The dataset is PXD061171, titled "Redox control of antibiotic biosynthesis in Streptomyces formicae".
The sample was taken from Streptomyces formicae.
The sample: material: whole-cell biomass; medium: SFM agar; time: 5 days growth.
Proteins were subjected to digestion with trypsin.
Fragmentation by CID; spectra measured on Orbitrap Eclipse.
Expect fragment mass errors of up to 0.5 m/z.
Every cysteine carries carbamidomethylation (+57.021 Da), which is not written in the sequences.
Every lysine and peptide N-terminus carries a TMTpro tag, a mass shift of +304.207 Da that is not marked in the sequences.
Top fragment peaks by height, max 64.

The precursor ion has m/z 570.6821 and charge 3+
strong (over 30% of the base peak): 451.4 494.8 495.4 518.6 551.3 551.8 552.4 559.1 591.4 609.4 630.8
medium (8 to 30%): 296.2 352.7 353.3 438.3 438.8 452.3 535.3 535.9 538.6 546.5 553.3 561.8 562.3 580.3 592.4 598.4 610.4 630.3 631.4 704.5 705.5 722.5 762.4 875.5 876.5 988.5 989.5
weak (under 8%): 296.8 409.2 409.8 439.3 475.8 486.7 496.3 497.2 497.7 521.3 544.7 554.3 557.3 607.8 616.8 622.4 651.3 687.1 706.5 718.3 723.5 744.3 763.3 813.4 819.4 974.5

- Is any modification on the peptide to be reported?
  Negative.

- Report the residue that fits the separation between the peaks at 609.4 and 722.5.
  Delta = 113.1; match: leucine or isoleucine (L/I) (residue mass 113.1).

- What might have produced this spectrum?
  GGEVDLILGTK
Estimated confidence: 99%
Could also be: n/a

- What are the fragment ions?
  - 551.8: b8²⁺
- 494.8: b7²⁺
- 451.4: y1
- 609.4: y3
- 630.8: b10²⁺
- 438.3: b6²⁺
- 704.5: y4-H2O
- 610.4: y3 isotope
- 875.5: b6
- 452.3: y1 isotope
- 988.5: b7
- 722.5: y4
- 535.3: y2-NH3
- 762.4: b5
- 723.5: y4 isotope
- 763.3: b5 isotope

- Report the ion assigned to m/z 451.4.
  Assignment for m/z 451.4: y1, i.e. the last residue (K), charge 1+.

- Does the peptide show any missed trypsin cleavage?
  Zero.